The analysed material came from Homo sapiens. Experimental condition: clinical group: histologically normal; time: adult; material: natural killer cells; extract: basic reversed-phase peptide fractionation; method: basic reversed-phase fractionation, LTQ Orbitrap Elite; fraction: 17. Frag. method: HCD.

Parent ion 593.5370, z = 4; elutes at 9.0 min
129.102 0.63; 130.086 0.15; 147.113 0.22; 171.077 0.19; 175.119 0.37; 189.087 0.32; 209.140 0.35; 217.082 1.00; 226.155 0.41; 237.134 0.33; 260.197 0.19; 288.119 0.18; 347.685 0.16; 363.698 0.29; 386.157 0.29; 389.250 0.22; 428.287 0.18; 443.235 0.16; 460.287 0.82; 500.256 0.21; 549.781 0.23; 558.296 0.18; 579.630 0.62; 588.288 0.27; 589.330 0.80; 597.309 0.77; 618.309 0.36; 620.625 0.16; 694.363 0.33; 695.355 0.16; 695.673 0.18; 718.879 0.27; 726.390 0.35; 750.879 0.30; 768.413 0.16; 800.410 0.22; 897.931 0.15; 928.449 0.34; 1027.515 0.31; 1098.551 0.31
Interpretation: TDAPKTHM[Oxidation]THHAVSDHEATLR (0.99)
Formula: C98H155N33O34S
Theoretical neutral mass: 2370.1135 Da
Error: +2.3 ppm
Fragment matches: 217.082 (b2), 460.287 (y4), 589.330 (y5), 226.155 (internal PK), 175.119 (y1), 618.309 (y11^2+), 726.390 (y6), 928.449 (y8), 189.087 (a2), 1027.515 (y9), 1098.551 (y10), 363.698 (y6^2+), 549.781 (y10^2+), 389.250 (y3), 288.119 (b3)